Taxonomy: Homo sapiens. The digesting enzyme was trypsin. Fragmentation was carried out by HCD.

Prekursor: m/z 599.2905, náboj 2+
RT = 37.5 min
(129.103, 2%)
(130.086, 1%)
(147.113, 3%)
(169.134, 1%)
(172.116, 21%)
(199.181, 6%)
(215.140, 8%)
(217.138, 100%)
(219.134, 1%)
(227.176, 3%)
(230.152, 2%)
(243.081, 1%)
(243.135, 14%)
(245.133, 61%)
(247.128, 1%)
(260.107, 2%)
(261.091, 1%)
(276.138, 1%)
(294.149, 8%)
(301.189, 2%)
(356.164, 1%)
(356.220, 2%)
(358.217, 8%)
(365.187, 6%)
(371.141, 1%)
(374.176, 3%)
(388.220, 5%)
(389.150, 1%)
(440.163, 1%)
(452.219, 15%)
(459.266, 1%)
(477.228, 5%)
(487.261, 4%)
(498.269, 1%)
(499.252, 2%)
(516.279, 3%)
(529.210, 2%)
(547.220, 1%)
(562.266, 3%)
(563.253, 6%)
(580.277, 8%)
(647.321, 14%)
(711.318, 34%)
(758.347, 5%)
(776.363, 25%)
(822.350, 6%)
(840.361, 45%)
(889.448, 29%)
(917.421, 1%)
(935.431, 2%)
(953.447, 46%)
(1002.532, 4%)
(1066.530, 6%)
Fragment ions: y1 +K 147.113, y2 +M[+15.9949] 294.149, y3 +A 365.187, y4 +S 452.219, y5 +Q 580.277, y6 +M 711.318, y6++ 356.164, y7 +E 840.361, y8 +I 953.447, y8++ 477.228, y9 +L 1066.530, b2 +ML 245.133, b3 +I 358.217, b4 +E 487.261, y1-H2O 129.103, y1-NH3 130.086, y2-CH4SO 230.152, y2-H2O 276.138, y3-CH4SO 301.189, y4-CH4SO 388.220, y5-CH4SO 516.279, y5-H2O 562.266, y5-NH3 563.253, y6-CH4SO 647.321, y7-CH4SO 776.363, y7-H2O 822.350, y8-CH4SO 889.448, y8-H2O 935.431, y9-CH4SO 1002.532, a2 217.138, a4 459.266, internal-LI-CO 199.181, internal-IE-CO 215.140, internal-LI 227.176, internal-EM-H2O 243.081, internal-IE 243.135, internal-MQ 260.107, internal-EM 261.091, internal-LIE 356.220, internal-EMQ-H2O 371.141, internal-IEM 374.176, internal-EMQ 389.150
Best match: MLIEMQSAM[+15.9949]K
Estimated confidence: 99%
Competing matches: none close
Modified residues: oxidation on M9
Chemical formula: C49H88N12O16S3
Mass error: +5.1 ppm
Matched intensity: 93%
Protein match: Nuclear receptor subfamily 1 group D member 2 (NR1D2, Q14995)
Protein positions: 187-196
Protein's organism: Homo sapiens
Precursor neutral mass: 1196.566 Da